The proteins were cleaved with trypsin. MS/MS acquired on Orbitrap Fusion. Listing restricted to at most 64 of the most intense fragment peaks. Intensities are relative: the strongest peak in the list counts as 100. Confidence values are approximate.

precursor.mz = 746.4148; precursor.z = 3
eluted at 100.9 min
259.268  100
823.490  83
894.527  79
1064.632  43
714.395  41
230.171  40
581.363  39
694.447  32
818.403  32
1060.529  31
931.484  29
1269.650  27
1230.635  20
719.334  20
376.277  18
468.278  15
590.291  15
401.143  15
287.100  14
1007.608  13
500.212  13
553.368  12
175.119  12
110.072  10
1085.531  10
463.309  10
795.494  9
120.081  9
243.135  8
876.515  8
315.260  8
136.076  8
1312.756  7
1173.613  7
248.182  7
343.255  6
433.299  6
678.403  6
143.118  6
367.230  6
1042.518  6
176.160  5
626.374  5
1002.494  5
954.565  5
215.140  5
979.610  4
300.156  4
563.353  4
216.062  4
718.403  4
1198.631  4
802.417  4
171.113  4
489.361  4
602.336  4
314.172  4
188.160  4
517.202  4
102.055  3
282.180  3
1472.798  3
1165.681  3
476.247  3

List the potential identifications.
1. [TMT6plex]-HTLLEALGIEIVENTAER | secure

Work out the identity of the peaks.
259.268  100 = ?
823.490  83 = b5
894.527  79 = b6
1064.632  43 = b8
714.395  41 = ?
230.171  40 = tag ion
581.363  39 = b3
694.447  32 = b4
818.403  32 = y7
1060.529  31 = y9
931.484  29 = y8
1269.650  27 = ?
1230.635  20 = y11
719.334  20 = y6
376.277  18 = ?
468.278  15 = b2
590.291  15 = y5
401.143  15 = ?
287.100  14 = ?
1007.608  13 = b7
500.212  13 = ?
553.368  12 = a3
175.119  12 = y1
110.072  10 = immonium H
1085.531  10 = ?
463.309  10 = ?
795.494  9 = a5
120.081  9 = ?
243.135  8 = int LE
876.515  8 = b6-H2O
315.260  8 = ?
136.076  8 = ?
1312.756  7 = ?
1173.613  7 = y10
248.182  7 = ?
343.255  6 = ?
433.299  6 = ?
678.403  6 = ?
143.118  6 = int LG-CO
367.230  6 = b1
1042.518  6 = y9-H2O
176.160  5 = ?
626.374  5 = ?
1002.494  5 = ?
954.565  5 = ?
215.140  5 = int TL
979.610  4 = a7
300.156  4 = int GIE
563.353  4 = b3-H2O
216.062  4 = ?
718.403  4 = ?
1198.631  4 = ?
802.417  4 = ?
171.113  4 = int LG
489.361  4 = ?
602.336  4 = ?
314.172  4 = int LEA
188.160  4 = ?
517.202  4 = ?
102.055  3 = immonium E
282.180  3 = b3-H2O²⁺
1472.798  3 = ?
1165.681  3 = ?
476.247  3 = y4

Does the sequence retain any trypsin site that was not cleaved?
Zero.

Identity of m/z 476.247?
The peak at m/z 476.247 is the ion y4, which here means the last 4 residues (TAER), charge 1+.